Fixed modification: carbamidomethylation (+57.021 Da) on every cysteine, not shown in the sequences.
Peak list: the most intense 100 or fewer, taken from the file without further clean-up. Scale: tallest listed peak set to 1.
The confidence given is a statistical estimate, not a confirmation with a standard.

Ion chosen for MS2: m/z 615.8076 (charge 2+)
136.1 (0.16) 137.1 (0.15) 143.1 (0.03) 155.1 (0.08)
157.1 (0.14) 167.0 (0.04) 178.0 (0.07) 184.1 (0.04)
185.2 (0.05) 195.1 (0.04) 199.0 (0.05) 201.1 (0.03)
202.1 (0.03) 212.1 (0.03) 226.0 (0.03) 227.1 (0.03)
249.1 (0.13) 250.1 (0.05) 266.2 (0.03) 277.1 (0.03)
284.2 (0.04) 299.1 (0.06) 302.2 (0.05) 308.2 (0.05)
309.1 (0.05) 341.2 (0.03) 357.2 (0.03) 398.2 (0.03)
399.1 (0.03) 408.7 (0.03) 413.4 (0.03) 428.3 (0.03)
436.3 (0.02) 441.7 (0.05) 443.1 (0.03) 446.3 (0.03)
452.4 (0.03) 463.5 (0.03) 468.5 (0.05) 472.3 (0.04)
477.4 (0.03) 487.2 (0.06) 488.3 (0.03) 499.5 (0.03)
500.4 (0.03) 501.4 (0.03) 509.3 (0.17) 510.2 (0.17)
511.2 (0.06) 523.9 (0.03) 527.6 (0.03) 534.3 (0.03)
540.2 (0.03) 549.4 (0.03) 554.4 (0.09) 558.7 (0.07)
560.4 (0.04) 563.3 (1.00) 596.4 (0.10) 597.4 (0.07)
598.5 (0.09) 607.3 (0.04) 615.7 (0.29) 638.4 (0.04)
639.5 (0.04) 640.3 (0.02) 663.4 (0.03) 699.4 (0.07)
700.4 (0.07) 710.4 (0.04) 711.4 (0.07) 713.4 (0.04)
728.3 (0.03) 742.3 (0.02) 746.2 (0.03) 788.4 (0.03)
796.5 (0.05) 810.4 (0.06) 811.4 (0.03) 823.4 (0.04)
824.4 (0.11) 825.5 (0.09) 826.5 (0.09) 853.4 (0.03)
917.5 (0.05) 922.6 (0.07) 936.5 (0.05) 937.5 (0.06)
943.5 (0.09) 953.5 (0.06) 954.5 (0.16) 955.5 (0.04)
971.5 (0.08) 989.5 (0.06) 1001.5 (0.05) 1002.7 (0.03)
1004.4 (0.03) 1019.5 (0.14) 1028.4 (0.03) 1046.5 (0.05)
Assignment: NPPPNSDPNLR[Label:13C(6)15N(4)] [0.98]
Mods: a heavy SILAC label on R11; Monoisotopic mass: 1229.6028 Da; Mass error: -1.8 ppm; Matched intensity: 14%; Bond coverage: 5 of 10; Precursor neutral mass: 1229.601 Da; Residues whose order the peaks leave open: N1-P2, P4-N5, S6-D7, P8-L10
Peaks accounted for: a2 at 184.1, y1 at 185.2, b2-NH3 at 195.1, b2 at 212.1, y4 at 509.3, y9++ at 510.2, y6 at 711.4, y8 at 922.6, y9-H2O at 1001.5, y9-H2O iso1 at 1002.7, y9 at 1019.5, b10 at 1046.5

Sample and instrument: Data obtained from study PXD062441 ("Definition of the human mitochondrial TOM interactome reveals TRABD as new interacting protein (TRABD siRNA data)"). The biological material was derived from Homo sapiens. Cleavage enzyme: trypsin. Which instrument and fragmentation? Orbitrap Ascend and HCD. Fragment m/z values are accurate only to about 0.5.